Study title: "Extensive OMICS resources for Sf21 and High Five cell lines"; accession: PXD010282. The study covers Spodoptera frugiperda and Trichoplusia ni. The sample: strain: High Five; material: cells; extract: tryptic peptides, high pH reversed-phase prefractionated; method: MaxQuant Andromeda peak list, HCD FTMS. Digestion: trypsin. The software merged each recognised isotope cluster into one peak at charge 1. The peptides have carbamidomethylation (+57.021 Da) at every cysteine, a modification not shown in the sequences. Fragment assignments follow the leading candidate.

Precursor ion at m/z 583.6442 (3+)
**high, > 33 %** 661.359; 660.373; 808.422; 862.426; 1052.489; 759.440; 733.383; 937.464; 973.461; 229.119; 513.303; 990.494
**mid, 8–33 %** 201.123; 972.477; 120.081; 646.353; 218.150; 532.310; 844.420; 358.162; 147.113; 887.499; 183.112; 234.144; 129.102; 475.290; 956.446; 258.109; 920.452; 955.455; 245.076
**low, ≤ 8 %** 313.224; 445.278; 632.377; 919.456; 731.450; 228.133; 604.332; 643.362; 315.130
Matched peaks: imm F at 120.08, y1-H2O at 129.10, y1 at 147.11, b2-NH3 at 183.11, y2-NH3 at 201.12, y2 at 218.15, int(VQ) at 228.13, int(QE) at 258.11, b3 at 313.22, y4 at 445.28, b5 at 513.30, y5 at 532.31, a6 at 632.38, y6 at 646.35, b6 at 660.37, a7 at 731.45, y7 at 733.38, b7 at 759.44, y8-H2O at 844.42, y8 at 862.43, b8 at 887.50, y9-H2O at 972.48, y9-NH3 at 973.46, y9 at 990.49
Plausible peptides:
#1 KAIEAFVQESNSNIAK - 0.99
Mass error: +0.2 ppm
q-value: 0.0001
Protein match: ATP synthase subunit d, mitochondrial (LOC113498054, A0A7E5W0A6)
Measured neutral mass: 1747.911 Da
Order not shown by the fragments: K1-I3, E4-A5, N13-I14